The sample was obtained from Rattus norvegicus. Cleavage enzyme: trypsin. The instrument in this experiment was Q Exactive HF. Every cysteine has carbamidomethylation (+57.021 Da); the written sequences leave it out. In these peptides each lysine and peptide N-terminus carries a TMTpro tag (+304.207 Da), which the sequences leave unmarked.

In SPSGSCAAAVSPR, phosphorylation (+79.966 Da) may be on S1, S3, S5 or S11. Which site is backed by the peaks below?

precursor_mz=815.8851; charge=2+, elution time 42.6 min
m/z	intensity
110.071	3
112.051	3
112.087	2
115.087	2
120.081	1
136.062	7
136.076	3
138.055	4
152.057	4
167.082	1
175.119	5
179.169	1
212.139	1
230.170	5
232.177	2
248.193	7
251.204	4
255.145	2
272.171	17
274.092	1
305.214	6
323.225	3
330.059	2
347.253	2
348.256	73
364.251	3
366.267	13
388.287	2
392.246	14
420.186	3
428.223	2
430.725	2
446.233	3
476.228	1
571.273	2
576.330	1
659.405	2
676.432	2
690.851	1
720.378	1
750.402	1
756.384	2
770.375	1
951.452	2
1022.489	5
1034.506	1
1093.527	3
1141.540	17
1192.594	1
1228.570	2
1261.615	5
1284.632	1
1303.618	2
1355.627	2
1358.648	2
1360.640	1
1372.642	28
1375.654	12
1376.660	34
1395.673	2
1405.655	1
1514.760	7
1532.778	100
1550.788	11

ion(s): b7 at 951.452, b8 at 1022.489 and b9 at 1093.527 | fits: S11 | does not fit: S5. Looking at b7 at 951.452, b8 at 1022.489 and b9 at 1093.527, the match is with S11, not with S3. Agreement with b1 at 392.246, b8 at 1022.489 and b9 at 1093.527 is found for S11 but not for S1. The modification lies on S11, hence SPSGSCAAAVS(ph)PR.

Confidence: very high
Interpreted peaks: R-NH3 immonium = 112.087, y1 = 175.119, y2-NH3 = 255.145, y2 = 272.171, intact tag = 305.214, a1 = 364.251, b1 = 392.246, y12-H3PO4²⁺ = 571.273, b3 = 576.330, b5 = 720.378, b7 = 951.452, b8 = 1022.489, b9 = 1093.527, y12-H3PO4 = 1141.540, b10 = 1192.594, b11-H3PO4 = 1261.615